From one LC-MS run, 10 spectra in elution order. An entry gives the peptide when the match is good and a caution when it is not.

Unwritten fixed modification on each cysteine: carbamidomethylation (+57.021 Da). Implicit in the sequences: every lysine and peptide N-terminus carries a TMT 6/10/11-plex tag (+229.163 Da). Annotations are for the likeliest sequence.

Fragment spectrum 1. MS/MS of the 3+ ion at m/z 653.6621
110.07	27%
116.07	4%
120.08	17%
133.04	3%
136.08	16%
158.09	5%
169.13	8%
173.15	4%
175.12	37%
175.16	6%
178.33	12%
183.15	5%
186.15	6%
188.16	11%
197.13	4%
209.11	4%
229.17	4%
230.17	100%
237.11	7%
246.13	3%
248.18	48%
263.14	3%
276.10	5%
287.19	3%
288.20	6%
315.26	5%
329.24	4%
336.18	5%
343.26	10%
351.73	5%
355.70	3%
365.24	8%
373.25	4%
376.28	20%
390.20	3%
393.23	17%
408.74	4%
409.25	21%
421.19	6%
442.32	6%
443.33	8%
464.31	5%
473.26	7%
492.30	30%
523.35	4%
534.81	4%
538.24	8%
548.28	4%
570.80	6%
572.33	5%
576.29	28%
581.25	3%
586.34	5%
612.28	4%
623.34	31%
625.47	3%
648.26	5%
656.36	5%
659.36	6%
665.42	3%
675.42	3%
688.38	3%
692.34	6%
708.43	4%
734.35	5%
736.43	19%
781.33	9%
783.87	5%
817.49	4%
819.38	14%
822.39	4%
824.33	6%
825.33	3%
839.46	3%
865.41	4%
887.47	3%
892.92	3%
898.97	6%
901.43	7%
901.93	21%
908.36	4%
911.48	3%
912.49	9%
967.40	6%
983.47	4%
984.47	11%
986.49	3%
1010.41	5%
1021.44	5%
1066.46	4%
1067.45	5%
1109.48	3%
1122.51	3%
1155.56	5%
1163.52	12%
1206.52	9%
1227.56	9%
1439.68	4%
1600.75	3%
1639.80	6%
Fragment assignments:
- y1, 175.12
- y2, 288.20
- y4, 576.29
- y6, 819.38
- y10++, 612.28
- y13++, 783.87
- b1, 393.23
- b2, 492.30
- b3, 623.34
- b4, 736.43
- y1-NH3, 158.09
- y8-NH3, 1010.41
- y9-NH3, 1109.48
- y10-NH3, 1206.52
- a1, 365.24
- a2, 464.31
- int. PVAD[+21.9819]QD, 648.26
- imm. C(cam), 133.04
- imm. Y, 136.08
- intact tag, 230.17
Rank 1: YVMLPVADQDQCIR + a sodium ion in place of a proton (+21.982 Da) (site open)
Confidence in the match: 90%
Also possible: nothing close

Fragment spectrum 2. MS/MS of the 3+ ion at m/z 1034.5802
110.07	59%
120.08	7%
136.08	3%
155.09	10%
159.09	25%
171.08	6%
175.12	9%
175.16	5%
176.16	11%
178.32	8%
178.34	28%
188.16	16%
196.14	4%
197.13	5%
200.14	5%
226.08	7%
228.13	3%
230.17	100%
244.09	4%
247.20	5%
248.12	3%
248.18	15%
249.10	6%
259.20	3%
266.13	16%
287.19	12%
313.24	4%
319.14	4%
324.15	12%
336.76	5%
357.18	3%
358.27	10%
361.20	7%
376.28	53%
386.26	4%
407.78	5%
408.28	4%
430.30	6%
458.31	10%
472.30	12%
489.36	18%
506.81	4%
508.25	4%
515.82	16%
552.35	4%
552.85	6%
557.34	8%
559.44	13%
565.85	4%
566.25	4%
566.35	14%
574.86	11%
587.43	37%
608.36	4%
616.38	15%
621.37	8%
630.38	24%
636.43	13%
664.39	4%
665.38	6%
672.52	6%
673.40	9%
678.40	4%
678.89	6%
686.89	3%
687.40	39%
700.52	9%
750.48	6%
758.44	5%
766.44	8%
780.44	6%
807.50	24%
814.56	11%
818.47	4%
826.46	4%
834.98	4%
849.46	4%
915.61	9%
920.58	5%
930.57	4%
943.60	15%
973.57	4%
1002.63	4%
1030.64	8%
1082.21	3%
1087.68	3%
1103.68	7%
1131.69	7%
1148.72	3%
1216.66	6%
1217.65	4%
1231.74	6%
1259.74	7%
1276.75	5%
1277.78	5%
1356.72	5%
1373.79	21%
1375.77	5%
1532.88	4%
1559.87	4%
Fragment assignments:
- y1, 376.28
- y2, 489.36
- y3, 636.43
- y4, 750.48
- y5, 807.50
- y6, 920.58
- y9, 1276.75
- b1, 587.43
- b2, 700.52
- b3, 814.56
- b3++, 407.78
- b4, 943.60
- b4++, 472.30
- b5, 1030.64
- b5++, 515.82
- b6, 1131.69
- b6++, 566.35
- b7, 1259.74
- b7++, 630.38
- b8, 1373.79
- b8++, 687.40
- b9, 1559.87
- b9++, 780.44
- y1-H2O, 358.27
- b5-H2O++, 506.81
- b6-H2O++, 557.34
- b7-H2O++, 621.37
- b8-H2O++, 678.40
- b8-NH3++, 678.89
- a1, 559.44
- a2, 672.52
- a4, 915.61
- a6, 1103.68
- int. IN-CO, 200.14
- int. NE-H2O, 226.08
- int. IN, 228.13
- int. NE, 244.09
- int. HQ, 266.13
- int. GNF, 319.14
- int. WH, 324.15
- int. INE, 357.18
- int. QNWH, 566.25
- imm. H, 110.07
- imm. F, 120.08
- imm. W, 159.09
- intact tag, 230.17
Rank 1: KINESTQNWHQLENIGNFIK as its M+1 isotope
Confidence in the match: 99%
Also possible: nothing close
Modifications: only the fixed ones

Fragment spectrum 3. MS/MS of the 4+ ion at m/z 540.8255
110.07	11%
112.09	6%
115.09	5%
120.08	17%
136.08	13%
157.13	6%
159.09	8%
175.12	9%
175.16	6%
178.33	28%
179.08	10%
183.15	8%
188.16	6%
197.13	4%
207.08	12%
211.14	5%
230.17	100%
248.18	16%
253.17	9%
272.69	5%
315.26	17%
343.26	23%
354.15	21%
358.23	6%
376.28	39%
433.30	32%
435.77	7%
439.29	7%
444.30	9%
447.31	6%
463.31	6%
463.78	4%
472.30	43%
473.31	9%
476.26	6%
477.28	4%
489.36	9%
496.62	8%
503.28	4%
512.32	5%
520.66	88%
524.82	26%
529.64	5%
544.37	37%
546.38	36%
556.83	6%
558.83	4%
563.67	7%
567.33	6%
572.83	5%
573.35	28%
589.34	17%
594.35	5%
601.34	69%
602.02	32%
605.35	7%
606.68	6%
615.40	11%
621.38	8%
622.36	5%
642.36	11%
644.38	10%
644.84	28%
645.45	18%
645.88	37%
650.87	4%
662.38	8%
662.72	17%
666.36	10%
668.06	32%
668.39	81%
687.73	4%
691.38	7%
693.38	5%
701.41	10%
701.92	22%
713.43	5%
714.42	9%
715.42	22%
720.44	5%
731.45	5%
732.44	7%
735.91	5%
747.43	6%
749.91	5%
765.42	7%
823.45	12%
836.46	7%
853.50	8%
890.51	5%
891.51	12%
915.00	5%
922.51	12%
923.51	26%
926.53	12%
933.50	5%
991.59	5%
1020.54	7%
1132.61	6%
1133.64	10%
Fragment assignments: none made
Rank 1: unassigned

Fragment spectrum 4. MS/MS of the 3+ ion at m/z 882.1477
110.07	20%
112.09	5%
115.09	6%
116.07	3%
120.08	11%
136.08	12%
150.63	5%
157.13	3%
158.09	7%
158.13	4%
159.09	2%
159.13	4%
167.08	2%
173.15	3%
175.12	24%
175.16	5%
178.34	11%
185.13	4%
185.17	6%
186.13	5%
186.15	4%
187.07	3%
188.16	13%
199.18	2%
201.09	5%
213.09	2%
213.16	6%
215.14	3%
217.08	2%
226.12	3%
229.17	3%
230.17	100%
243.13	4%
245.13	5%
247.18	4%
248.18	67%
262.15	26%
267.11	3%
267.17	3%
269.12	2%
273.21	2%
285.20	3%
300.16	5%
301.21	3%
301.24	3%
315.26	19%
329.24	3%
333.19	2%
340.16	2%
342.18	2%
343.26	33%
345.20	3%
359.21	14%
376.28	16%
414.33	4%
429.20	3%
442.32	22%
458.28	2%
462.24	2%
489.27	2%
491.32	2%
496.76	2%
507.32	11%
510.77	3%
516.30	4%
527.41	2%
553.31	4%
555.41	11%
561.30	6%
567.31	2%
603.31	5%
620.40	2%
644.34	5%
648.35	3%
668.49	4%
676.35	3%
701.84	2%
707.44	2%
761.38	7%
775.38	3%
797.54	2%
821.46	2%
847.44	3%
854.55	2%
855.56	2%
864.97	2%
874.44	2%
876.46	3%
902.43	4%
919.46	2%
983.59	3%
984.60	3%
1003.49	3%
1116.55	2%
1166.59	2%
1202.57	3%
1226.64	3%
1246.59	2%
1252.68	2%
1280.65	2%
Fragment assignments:
- y1, 175.12
- y2, 262.15
- y4, 462.24
- y5, 561.30
- y7, 761.38
- b1, 343.26
- b2, 442.32
- b3, 555.41
- b4, 668.49
- b5, 797.54
- b6, 854.55
- b7, 983.59
- y1-NH3, 158.09
- y2-NH3, 245.13
- b20-NH3++, 1226.64
- a1, 315.26
- a2, 414.33
- a3, 527.41
- int. LEG, 300.16
- int. LEGE, 429.20
- imm. R-NH3, 112.09
- intact tag, 230.17
- b6 iso1, 855.56
- b7 iso1, 984.60
Rank 1: LVILEGELERSEERAEVAESR as its M+1 isotope
Confidence in the match: 99%
Also possible: nothing close
Modifications: only the fixed ones

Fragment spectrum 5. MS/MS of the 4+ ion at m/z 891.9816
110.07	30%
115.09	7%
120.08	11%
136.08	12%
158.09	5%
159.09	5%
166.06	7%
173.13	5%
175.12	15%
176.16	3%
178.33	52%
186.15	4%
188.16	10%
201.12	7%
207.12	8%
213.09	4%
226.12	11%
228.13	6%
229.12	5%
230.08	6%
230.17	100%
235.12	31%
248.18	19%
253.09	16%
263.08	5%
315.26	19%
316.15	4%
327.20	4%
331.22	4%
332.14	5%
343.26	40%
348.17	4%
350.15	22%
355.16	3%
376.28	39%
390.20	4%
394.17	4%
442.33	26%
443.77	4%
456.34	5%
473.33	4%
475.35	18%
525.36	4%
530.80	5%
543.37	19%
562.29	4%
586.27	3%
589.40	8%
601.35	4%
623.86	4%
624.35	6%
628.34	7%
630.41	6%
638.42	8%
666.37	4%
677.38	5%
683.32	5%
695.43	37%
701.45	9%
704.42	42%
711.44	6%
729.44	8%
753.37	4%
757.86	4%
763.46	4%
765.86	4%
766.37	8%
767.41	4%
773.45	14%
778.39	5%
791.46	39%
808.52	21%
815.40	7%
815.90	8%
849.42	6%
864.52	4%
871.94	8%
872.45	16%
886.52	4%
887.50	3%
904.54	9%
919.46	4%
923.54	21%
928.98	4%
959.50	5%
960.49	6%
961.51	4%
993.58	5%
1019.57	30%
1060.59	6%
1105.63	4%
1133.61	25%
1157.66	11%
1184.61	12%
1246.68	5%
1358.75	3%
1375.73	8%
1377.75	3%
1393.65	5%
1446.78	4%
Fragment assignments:
- y1, 175.12
- y5, 628.34
- y8, 959.50
- y10, 1184.61
- y25++, 1358.75
- b1, 390.20
- b3, 562.29
- b7, 919.46
- b12, 1393.65
- b13++, 765.86
- b14++, 815.40
- b15++, 871.94
- y1-NH3, 158.09
- imm. H, 110.07
- intact tag, 230.17
- b14++ iso1, 815.90
- b15++ iso1, 872.45
Rank 1: CTATNAAGTTQSHVLLLVQALPQISMPQEVR as its M+1 isotope
Confidence in the match: 45%
Also possible: other (prob. 55%)

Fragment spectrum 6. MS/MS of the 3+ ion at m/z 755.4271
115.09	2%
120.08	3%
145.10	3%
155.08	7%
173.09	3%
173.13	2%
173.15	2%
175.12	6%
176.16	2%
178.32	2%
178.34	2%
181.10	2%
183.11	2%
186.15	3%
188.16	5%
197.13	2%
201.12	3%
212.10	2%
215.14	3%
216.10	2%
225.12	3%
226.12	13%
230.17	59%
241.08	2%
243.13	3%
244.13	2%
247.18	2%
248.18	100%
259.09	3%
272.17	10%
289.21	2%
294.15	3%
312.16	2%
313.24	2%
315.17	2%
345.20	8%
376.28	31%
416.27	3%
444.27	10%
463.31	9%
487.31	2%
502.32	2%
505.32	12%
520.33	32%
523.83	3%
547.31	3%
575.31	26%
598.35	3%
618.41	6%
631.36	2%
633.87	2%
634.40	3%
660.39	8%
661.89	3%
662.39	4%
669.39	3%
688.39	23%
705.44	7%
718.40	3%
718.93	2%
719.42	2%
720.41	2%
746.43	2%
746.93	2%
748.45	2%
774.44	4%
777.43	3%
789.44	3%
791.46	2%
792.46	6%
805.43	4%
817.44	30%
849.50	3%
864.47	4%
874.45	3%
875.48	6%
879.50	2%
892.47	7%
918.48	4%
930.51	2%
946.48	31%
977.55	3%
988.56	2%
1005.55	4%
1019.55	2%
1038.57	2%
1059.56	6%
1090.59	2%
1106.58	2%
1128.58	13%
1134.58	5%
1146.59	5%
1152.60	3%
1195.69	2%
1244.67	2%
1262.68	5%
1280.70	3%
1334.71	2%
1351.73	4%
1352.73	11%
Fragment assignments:
- y1, 376.28
- y2, 463.31
- y3, 520.33
- y5, 791.46
- b1, 345.20
- b2, 444.27
- b3, 575.31
- b4, 688.39
- b5, 817.44
- b6, 946.48
- b7, 1059.56
- b8, 1146.59
- y3-H2O, 502.32
- y5-NH3, 774.44
- y6-NH3, 875.48
- y7-NH3, 988.56
- b8-H2O, 1128.58
- b13-NH3++, 864.47
- a2, 416.27
- a3, 547.31
- a4, 660.39
- a5, 789.44
- a6, 918.48
- intact tag, 230.17
Rank 1: DVMLEELSLLTN[+0.9840]RGSK
Confidence in the match: 90%
Also possible: nothing close
Modifications: deamidation on N12
Error: +4.2 ppm

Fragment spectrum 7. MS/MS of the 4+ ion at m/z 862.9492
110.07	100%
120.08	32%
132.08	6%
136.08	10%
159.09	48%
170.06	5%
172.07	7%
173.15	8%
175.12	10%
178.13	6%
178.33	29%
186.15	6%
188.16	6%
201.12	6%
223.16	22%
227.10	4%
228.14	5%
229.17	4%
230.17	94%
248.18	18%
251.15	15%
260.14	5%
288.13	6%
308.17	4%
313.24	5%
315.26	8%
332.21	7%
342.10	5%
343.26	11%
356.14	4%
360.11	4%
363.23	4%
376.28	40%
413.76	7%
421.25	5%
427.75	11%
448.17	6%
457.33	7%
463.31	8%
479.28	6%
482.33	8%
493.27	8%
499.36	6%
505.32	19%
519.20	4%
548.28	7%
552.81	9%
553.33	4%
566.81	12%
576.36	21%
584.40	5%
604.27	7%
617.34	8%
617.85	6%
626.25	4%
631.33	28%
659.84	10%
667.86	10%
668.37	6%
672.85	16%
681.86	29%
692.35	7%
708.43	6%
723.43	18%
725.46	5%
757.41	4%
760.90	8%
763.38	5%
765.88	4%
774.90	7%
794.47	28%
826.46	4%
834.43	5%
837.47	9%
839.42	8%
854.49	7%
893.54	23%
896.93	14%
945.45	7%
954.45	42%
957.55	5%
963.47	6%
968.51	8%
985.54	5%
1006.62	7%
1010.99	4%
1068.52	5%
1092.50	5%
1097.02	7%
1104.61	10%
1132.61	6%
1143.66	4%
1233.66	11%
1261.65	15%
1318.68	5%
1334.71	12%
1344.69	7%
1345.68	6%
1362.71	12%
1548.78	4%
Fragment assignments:
- y1, 376.28
- y2, 505.32
- y3, 576.36
- y4, 723.43
- y5, 794.47
- y6, 893.54
- y7, 1006.62
- b1, 343.26
- b2, 499.36
- b4, 725.46
- b4++, 363.23
- b5, 854.49
- b5++, 427.75
- b6, 985.54
- b6++, 493.27
- b7, 1132.61
- b7++, 566.81
- b8, 1261.65
- b8++, 631.33
- b9, 1362.71
- b9++, 681.86
- b10, 1548.78
- b10++, 774.90
- b11++, 839.42
- b12++, 896.93
- b13++, 954.45
- b14++, 1010.99
- b2-NH3, 482.33
- b4-NH3, 708.43
- b5-NH3, 837.47
- b6-NH3, 968.51
- b9-H2O, 1344.69
- b9-NH3, 1345.68
- b9-H2O++, 672.85
- b10-H2O++, 765.88
- b13-H2O++, 945.45
- a1, 315.26
- a6, 957.55
- a7, 1104.61
- a8, 1233.66
- a9, 1334.71
- int. NG, 172.07
- int. IH-CO, 223.16
- int. PE, 227.10
- int. LN, 228.14
- int. IH, 251.15
- int. TW-CO, 260.14
- int. TW, 288.13
- int. GIH, 308.17
- int. EDD-H2O, 342.10
- int. EDD, 360.11
- imm. H, 110.07
- imm. F, 120.08
- imm. W, 159.09
- intact tag, 230.17
Rank 1: LRPEEMFETWEDDLNGIHIVAFAEK as its M+1 isotope
Confidence in the match: 55%
Also possible: LRPEEMFETWEDDLN[+0.9840]GIHIVAFAEK (prob. 45%)
A deamidated peptide is hard to tell from a heavier isotope of the unmodified one.

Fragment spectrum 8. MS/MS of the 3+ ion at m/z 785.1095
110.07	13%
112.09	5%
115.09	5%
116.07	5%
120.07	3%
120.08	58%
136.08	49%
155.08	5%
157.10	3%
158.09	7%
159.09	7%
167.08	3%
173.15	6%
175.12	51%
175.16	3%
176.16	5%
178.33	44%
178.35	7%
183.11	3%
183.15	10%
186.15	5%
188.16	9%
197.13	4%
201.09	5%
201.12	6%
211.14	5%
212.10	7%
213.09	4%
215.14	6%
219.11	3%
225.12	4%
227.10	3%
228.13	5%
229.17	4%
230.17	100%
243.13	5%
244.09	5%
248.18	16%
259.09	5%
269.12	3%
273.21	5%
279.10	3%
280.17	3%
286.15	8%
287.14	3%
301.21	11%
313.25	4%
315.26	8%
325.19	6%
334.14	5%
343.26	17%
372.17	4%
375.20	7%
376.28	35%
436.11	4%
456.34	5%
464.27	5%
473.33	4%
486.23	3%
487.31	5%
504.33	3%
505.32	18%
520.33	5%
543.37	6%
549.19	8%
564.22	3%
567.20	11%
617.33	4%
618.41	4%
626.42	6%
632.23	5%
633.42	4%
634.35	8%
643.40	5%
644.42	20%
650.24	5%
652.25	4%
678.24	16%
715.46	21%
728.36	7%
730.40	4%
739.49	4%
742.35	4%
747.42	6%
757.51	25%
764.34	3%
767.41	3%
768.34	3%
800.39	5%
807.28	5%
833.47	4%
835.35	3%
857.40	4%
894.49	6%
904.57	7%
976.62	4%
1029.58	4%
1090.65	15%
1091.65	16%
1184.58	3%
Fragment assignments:
- y1, 376.28
- y2, 505.32
- y3, 618.41
- y4, 715.46
- y8, 1029.58
- b1, 343.26
- b2, 456.34
- b3, 543.37
- b4, 644.42
- b5, 757.51
- b6, 904.57
- b8, 1090.65
- y2-H2O, 487.31
- b4-H2O, 626.42
- b5-H2O, 739.49
- a1, 315.26
- int. GAD, 244.09
- int. FAN[+0.9840], 334.14
- imm. F, 120.08
- imm. Y, 136.08
- intact tag, 230.17
- b8 iso1, 1091.65
Rank 1: LLSTLFAN[+0.9840]YAGADAPIEK
Confidence in the match: 90%
Also possible: nothing close
Modifications: deamidation on N8
Error: +3.6 ppm

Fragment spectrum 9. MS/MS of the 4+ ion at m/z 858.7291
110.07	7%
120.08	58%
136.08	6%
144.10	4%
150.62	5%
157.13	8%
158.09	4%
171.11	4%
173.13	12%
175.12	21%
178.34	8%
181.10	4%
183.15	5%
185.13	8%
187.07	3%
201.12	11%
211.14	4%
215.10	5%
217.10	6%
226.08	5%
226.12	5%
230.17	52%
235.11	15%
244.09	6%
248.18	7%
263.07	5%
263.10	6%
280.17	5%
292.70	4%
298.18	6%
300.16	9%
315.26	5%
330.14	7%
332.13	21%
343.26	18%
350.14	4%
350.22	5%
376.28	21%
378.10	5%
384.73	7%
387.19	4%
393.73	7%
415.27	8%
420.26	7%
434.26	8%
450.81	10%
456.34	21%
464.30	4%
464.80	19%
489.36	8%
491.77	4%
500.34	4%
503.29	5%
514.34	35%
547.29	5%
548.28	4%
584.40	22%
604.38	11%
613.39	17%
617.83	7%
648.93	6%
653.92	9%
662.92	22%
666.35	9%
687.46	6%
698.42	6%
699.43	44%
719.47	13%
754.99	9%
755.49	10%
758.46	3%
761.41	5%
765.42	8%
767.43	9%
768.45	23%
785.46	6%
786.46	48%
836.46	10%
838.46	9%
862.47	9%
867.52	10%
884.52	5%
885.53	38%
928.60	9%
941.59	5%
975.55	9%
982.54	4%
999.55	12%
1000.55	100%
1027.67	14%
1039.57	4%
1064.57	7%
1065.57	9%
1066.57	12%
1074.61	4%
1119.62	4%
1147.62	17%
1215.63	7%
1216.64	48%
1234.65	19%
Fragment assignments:
- y1, 175.12
- y5, 547.29
- y7, 761.41
- y8, 862.47
- y9, 975.55
- b3++, 415.27
- b4, 928.60
- b4++, 464.80
- b5, 1027.67
- b5++, 514.34
- b7++, 613.39
- b8++, 662.92
- b9++, 719.47
- b10++, 754.99
- y1-NH3, 158.09
- y3-NH3, 330.14
- b7-H2O++, 604.38
- b8-H2O++, 653.92
- intact tag, 230.17
- b10++ iso1, 755.49
Rank 1: KQNVVPTVLALGSDVDM[+15.9949]DVLTTLSLGDR as its M+1 isotope
Confidence in the match: 90%
Also possible: nothing close
Modifications: oxidation on M17

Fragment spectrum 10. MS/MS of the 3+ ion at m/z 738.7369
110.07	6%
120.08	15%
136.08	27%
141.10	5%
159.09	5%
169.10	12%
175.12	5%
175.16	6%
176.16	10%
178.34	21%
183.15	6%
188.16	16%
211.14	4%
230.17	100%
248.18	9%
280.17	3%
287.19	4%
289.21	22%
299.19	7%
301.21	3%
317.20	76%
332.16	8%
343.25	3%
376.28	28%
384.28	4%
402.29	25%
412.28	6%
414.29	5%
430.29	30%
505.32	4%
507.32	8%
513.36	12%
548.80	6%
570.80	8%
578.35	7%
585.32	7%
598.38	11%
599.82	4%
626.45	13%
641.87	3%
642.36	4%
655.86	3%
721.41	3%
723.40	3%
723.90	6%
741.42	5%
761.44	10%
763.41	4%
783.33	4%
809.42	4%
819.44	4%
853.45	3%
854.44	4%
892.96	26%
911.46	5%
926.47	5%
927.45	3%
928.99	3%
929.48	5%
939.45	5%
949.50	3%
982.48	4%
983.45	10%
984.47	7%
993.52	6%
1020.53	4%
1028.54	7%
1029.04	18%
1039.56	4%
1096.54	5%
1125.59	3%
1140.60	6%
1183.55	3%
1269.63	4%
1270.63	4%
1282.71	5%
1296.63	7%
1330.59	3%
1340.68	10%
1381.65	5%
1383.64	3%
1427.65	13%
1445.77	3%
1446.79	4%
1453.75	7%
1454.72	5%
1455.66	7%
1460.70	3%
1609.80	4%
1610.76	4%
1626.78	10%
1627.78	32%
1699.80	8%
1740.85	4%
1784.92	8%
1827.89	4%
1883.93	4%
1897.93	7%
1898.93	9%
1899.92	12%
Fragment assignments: none made
Rank 1: no reliable match

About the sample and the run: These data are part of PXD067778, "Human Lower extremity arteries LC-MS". Sample organism: Homo sapiens. The proteins were cleaved with trypsin. Setup: TripleTOF 5600, HCD.